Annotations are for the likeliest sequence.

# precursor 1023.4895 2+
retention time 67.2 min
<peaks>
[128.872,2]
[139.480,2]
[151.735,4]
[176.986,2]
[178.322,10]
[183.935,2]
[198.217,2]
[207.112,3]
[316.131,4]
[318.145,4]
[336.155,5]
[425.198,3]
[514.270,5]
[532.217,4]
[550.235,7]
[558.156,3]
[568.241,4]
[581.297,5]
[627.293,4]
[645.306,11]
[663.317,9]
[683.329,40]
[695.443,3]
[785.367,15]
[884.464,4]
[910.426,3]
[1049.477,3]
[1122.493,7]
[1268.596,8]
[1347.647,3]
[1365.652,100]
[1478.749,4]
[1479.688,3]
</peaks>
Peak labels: 785.367 is y7 | 1268.596 is y12 | 1365.652 is y13 | 683.329 is y13^2 | 1478.749 is y14 | 336.155 is b3 | 568.241 is b5 | 1347.647 is y13-H2O | 318.145 is b3-H2O | 550.235 is b5-H2O | 663.317 is b6-H2O | 207.112 is a2
Best hit: SFTMTLPPTEGVPEGEEPK (strong)
PTMs: none
Molecular formula: C90H140N20O32S
Mass error: -0.9 ppm
Bond coverage: 5 of 18
Precursor neutral mass: 2044.964 Da
Residues whose order the peaks leave open: S1-T3, M4-T5, P8-V12, P13-K19

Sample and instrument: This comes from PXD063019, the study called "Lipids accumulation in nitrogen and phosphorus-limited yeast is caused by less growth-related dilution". Species in the dataset: Yarrowia lipolytica and Rhodotorula toruloides. Conditions of this sample: strain: IFO0880; material: cells; method: label-free data-dependent acquisition, Orbitrap Fusion Lumos. Enzyme: trypsin. The experiment used HCD for fragmentation.